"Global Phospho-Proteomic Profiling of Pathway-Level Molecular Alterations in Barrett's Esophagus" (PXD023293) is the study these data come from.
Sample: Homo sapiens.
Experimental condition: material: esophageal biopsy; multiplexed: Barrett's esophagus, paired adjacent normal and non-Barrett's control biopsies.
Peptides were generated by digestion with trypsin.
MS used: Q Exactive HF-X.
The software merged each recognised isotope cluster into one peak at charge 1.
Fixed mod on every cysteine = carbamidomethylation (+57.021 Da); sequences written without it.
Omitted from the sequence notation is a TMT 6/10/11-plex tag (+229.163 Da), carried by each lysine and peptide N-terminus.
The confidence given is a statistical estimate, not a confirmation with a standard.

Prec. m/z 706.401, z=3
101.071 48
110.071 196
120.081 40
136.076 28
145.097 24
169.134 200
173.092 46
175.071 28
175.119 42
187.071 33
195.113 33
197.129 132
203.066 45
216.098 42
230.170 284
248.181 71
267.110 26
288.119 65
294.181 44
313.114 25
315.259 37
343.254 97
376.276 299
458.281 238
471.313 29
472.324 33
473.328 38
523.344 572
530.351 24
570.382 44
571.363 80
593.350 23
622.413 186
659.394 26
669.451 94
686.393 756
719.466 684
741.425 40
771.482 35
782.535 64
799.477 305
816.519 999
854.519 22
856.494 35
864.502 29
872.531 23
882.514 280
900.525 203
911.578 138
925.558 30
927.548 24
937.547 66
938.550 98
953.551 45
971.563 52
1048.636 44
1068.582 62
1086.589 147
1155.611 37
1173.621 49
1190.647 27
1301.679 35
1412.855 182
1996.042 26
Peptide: LDLDLTADSQPPVFK (near certain)
PTMs: only the fixed ones; Chemical formula: C91[13C]8H159N19[15N]2O29; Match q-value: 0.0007; From protein: Transcription intermediary factor 1-beta (TRIM28, Q13263); Taxon: Homo sapiens; Observed mass: 2116.181 Da; Residues the ladder does not order: none
Peak identities:
* 376.276 = y1 +K
* 523.344 = y2 +F
* 622.413 = y3 +V
* 719.466 = y4 +P
* 816.519 = y5 +P
* 343.254 = b1 +L
* 458.281 = b2 +D
* 571.363 = b3 +L
* 686.393 = b4 +D
* 799.477 = b5 +L
* 900.525 = b6 +T
* 971.563 = b7 +A
* 1086.589 = b8 +D
* 1173.621 = b9 +S
* 1301.679 = b10 +Q
* 927.548 = y6-17
* 882.514 = b6-18
* 953.551 = b7-18
* 1068.582 = b8-18
* 1155.611 = b9-18
* 315.259 = a1
* 771.482 = a5
* 872.531 = a6
* 145.097 = TA-28 internal
* 169.134 = PV-28 internal
* 173.092 = TA internal
* 175.071 = DS-28 internal
* 187.071 = AD internal
* 195.113 = PP internal
* 197.129 = PV internal
* 203.066 = DS internal
* 216.098 = SQ internal
* 288.119 = TAD internal
* 294.181 = PPV internal
* 101.071 = immonium Q
* 120.081 = immonium F
* 230.170 = cleaved tag